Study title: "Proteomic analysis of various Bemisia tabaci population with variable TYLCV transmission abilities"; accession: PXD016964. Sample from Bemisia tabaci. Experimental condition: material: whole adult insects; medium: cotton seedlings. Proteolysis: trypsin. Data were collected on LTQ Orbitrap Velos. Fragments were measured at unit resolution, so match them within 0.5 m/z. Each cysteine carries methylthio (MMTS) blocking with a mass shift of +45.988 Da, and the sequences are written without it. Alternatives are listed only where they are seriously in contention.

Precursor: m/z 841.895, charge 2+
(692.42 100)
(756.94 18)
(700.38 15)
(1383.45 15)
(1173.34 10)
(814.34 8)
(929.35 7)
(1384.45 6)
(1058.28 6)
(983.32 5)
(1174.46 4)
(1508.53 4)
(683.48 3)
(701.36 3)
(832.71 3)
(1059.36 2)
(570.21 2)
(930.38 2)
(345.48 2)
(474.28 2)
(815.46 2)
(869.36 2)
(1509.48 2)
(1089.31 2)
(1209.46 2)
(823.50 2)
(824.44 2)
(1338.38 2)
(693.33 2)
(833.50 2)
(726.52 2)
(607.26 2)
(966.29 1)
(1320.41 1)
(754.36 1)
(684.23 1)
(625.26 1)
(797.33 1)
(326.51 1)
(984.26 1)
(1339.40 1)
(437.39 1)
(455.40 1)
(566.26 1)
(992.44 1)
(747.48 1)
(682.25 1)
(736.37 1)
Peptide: AVEPIDEDNPEEGIR
Estimated confidence: 99%
PTMs: none
Elemental formula: C70H111N19O29
Theoretical neutral mass: 1681.7795 Da
Bonds covered: 9 of 14
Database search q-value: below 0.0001
Taxon: Bemisia tabaci
Measured neutral mass: 1681.775 Da
Marked peaks:
y(4) 474.28
y(12)^2 692.42
y(6) 700.38
y(6) M+1 701.36
y(13)^2 756.94
y(7) 814.34
y(7) M+1 815.46
precursor-H2O^2 832.71
y(8) 929.35
y(8) M+1 930.38
b(9) 983.32
b(9) M+1 984.26
y(9) 1058.28
y(9) M+1 1059.36
y(10) 1173.34
y(10) M+1 1174.46
y(12) 1383.45
y(12) M+1 1384.45
b(14) 1508.53
b(14) M+1 1509.48